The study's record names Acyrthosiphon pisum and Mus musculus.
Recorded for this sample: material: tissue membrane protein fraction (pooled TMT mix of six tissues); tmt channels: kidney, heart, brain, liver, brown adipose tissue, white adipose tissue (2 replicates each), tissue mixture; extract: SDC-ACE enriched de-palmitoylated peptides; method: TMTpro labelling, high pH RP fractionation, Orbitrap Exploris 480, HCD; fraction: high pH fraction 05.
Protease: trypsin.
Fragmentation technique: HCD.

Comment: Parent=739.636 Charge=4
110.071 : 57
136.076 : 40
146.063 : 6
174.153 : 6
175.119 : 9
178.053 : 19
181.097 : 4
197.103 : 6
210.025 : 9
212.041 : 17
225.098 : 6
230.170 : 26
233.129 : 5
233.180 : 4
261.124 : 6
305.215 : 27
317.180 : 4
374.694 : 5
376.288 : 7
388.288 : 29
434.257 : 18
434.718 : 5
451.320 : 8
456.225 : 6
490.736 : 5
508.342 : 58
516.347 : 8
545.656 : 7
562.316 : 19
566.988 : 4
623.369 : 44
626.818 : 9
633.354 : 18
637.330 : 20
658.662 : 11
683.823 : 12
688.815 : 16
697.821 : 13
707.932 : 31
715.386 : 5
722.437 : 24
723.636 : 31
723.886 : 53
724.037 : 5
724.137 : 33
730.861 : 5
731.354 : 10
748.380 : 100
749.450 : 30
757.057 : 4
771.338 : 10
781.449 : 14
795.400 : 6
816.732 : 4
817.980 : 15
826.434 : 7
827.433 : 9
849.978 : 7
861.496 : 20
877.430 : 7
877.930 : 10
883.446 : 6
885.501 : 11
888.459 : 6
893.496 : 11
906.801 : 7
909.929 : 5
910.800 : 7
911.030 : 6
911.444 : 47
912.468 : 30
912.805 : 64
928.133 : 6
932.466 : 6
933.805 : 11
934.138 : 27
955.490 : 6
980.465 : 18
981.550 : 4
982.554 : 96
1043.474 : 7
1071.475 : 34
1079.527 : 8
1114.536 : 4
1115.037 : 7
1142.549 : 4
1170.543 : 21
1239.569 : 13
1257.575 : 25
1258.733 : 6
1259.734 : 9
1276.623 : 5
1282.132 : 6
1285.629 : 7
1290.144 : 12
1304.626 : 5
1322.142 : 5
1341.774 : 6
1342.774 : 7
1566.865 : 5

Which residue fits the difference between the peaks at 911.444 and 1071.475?
With a residue mass of 160.031, cysteine (C) with carbamidomethylation matches the gap of 160.031.

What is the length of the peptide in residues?
Its length is 17 residues.

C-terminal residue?
K = lysine.

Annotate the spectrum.
451.320 is y(1) +K[TMTpro], 508.342 is y(2) +G, 623.369 is y(3) +D, 722.437 is y(4) +V, 885.501 is y(5) +Y, 982.554 is y(6) +P, 707.932 is y(7)++ +K[TMTpro], 781.449 is y(8)++ +M[Oxidation], 849.978 is y(9)++ +H, 566.988 is y(9)+++, 893.496 is y(10)++ +S, 434.257 is b(1) +[TMTpro]-E, 562.316 is b(2) +Q, 633.354 is b(3) +A, 748.380 is b(4) +D, 911.444 is b(5) +Y, 1071.475 is b(6) +C[Carbamidomethyl], 1170.543 is b(7) +V, 1257.575 is b(8) +S, 697.821 is b(9)++ +H, 771.338 is b(10)++ +M[Oxidation], 658.662 is b(11)+++ +K[TMTpro], 816.732 is b(15)+++, 749.450 is y(8)-CH4SO++, 817.980 is y(9)-CH4SO++, 861.496 is y(10)-CH4SO++, 731.354 is b(4)-NH3, 1239.569 is b(8)-H2O, 688.815 is b(9)-H2O++, 883.446 is a(5), 1043.474 is a(6), 1142.549 is a(7), 723.636 is prec-CH4SO++++, 197.103 is int(SH-CO), 225.098 is int(SH), 233.129 is int(PY-CO), 261.124 is int(PY), 110.071 is imm H, 136.076 is imm Y, 305.215 is whole tag, 723.886 is prec-CH4SO++++ iso1, 724.137 is prec-CH4SO++++ iso2

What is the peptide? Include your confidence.
[TMTpro]-EQADYC[Carbamidomethyl]VSHM[Oxidation]K[TMTpro]PYVDGK[TMTpro] [99%]

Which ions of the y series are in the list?
y1, y2, y3, y4, y5, y6, y7, y8, y9 and y10.